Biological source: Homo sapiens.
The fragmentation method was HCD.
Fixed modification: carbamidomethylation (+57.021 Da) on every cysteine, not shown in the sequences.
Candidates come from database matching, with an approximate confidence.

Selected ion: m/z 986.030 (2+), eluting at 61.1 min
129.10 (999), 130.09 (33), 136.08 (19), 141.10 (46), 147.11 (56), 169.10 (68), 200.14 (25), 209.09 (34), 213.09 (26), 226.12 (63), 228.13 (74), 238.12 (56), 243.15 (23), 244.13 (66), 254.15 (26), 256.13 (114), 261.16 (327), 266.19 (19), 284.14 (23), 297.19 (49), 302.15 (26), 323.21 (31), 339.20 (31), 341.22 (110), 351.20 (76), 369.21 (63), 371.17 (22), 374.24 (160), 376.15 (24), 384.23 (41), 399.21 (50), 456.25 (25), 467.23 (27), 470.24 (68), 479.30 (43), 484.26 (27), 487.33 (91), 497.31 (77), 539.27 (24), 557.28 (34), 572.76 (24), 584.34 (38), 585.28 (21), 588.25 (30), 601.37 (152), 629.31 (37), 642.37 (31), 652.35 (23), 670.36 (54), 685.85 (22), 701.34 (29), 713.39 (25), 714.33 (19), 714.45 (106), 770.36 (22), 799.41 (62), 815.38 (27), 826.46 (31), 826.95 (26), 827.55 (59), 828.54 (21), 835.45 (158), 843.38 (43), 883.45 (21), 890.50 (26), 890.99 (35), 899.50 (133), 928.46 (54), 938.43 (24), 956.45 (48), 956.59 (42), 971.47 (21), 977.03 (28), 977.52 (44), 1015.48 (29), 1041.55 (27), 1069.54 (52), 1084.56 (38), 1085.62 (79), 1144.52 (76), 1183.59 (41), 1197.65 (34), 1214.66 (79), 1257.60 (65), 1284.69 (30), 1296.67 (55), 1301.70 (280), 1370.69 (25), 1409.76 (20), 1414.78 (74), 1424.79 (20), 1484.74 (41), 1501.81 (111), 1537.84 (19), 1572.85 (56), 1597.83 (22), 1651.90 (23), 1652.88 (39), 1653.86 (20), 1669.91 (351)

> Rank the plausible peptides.
[+42.0106]-MKPASISEEELLNLINK
Confidence: secure, 99%

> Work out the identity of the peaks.
129.10 (y(1)-H2O) | 130.09 (y(1)-NH3) | 141.10 (int(PA-CO)) | 147.11 (y(1)) | 169.10 (int(PA)) | 200.14 (int(LN-CO)) | 228.13 (int(LN)) | 238.12 (int(PAS-H2O)) | 243.15 (y(2)-H2O) | 244.13 (y(2)-NH3) | 256.13 (int(PAS)) | 261.16 (y(2)) | 284.14 (b(2)-H2O) | 297.19 (int(KPA)) | 302.15 (b(2)) | 341.22 (int(LLN)) | 369.21 (int(PASI)) | 374.24 (y(3)) | 384.23 (int(KPAS)) | 399.21 (b(3)) | 456.25 (int(PASIS)) | 470.24 (b(4)) | 487.33 (y(4)) | 539.27 (b(5)-H2O) | 557.28 (b(5)) | 572.76 (b(10)^2) | 584.34 (y(5)-NH3) | 601.37 (y(5)) | 629.31 (b(11)^2) | 642.37 (a(6)) | 652.35 (b(6)-H2O) | 670.36 (b(6)) | 685.85 (b(12)^2) | 714.45 (y(6)) | 799.41 (b(14)^2) | 826.95 (y(15)-NH3^2) | 835.45 (y(15)^2) | 890.50 (y(16)-H2O^2) | 890.99 (y(16)-NH3^2) | 899.50 (y(16)^2) | 977.03 (p-H2O^2) | 977.52 (p-NH3^2) | 1015.48 (b(9)) | 1085.62 (y(9)) | 1144.52 (b(10)) | 1197.65 (y(10)-NH3) | 1214.66 (y(10)) | 1257.60 (b(11)) | 1301.70 (y(11)) | 1370.69 (b(12)) | 1414.78 (y(12)) | 1484.74 (b(13)) | 1501.81 (y(13)) | 1572.85 (y(14)) | 1597.83 (b(14)) | 1651.90 (y(15)-H2O) | 1652.88 (y(15)-NH3) | 1669.91 (y(15))

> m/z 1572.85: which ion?
For m/z 1572.85, the assignment is y(14): the last 14 residues (ASISEEELLNLINK), charge 1+.

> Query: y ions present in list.
y1, y2, y3, y4, y5, y6, y9, y10, y11, y12, y13, y14, y15 and y16.

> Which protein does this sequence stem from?
Bifunctional methylenetetrahydrofolate dehydrogenase/cyclohydrolase, mitochondrial (MTHFD2, P13995), residues 103 to 119.